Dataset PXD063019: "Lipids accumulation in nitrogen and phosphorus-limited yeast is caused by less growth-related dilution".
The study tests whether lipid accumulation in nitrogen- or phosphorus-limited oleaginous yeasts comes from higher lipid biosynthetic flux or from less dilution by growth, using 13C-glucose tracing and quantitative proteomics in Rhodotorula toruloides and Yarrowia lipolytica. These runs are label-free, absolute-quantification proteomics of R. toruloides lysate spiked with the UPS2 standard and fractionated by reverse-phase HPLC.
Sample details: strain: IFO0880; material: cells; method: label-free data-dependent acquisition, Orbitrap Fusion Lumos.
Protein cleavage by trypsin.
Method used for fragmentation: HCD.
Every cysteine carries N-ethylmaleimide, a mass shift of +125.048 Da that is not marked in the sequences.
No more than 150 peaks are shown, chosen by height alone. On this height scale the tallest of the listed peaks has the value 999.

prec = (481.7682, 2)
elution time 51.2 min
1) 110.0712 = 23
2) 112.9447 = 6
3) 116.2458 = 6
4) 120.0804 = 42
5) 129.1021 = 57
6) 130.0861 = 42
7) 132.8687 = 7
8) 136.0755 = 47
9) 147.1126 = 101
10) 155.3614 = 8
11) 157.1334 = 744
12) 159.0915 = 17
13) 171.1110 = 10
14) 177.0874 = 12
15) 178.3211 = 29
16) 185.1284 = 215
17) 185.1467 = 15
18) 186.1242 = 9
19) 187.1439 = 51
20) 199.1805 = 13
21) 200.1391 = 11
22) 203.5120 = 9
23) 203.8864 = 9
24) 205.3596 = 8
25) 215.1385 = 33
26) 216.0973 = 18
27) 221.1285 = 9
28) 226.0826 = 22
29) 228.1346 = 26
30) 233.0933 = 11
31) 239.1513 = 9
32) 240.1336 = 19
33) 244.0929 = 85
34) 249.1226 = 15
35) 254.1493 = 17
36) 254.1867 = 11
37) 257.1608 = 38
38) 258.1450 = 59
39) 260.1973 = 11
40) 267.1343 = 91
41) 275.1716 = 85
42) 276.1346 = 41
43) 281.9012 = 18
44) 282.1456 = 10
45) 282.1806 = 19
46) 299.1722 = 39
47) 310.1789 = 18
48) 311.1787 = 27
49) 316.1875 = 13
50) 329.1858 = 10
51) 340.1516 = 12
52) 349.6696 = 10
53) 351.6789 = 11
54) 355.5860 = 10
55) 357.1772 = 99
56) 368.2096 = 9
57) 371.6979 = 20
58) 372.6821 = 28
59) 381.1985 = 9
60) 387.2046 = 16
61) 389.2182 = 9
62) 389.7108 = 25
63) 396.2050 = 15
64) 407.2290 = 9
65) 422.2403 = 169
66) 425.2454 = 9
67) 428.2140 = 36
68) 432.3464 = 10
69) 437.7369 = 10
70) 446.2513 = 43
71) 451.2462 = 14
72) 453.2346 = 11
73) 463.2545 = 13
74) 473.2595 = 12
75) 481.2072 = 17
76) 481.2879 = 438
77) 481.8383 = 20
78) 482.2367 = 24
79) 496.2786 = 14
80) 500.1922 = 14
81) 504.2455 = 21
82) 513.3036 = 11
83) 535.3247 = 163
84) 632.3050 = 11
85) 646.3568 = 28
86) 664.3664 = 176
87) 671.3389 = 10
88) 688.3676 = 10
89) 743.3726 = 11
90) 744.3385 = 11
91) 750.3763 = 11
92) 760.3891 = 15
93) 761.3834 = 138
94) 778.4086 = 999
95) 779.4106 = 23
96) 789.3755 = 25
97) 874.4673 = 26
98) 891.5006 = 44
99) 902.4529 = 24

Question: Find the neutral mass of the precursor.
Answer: 961.522 Da, obtained as 2 × (m/z − 1.00728).

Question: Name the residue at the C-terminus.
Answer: K = lysine.

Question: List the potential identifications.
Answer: ALNELFQK (confident)

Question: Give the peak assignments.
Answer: 778.4086: y6; 157.1334: a2; 185.1284: b2; 664.3664: y5; 422.2403: y3; 535.3247: y4; 761.3834: y6-NH3; 147.1126: y1; 357.1772: LNE internal; 244.0929: NE internal; 275.1716: y2; 258.1450: y2-NH3; 129.1021: y1-H2O; 891.5006: y7; 446.2513: y7²⁺; 130.0861: y1-NH3; 120.0804: Imm-F; 276.1346: FQ internal; 299.1722: b3; 257.1608: y2-H2O; 428.2140: b4; 646.3568: y5-H2O; 228.1346: LN internal; 874.4673: y7-NH3; 389.7108: y6²⁺; 779.4106: y6+i; 226.0826: NE-H2O internal; 504.2455: NELF internal; 216.0973: NE-CO internal; 473.2595: p-NH3²⁺; 200.1391: LN-CO internal; 671.3389: b6-NH3; 282.1456: b3-NH3; 437.7369: y7-NH3²⁺; 688.3676: b6; 389.2182: LFQ internal; 381.1985: y6-NH3²⁺

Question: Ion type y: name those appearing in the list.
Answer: y1, y2, y3, y4, y5, y6 and y7.

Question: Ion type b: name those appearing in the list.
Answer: b2, b3, b4 and b6.

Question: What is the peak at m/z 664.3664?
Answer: The peak at m/z 664.3664 comes from y5, that is, the last 5 residues (ELFQK), charge 1+.

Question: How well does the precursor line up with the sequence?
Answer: Calculated m/z: 481.7689; error: -1.5 ppm.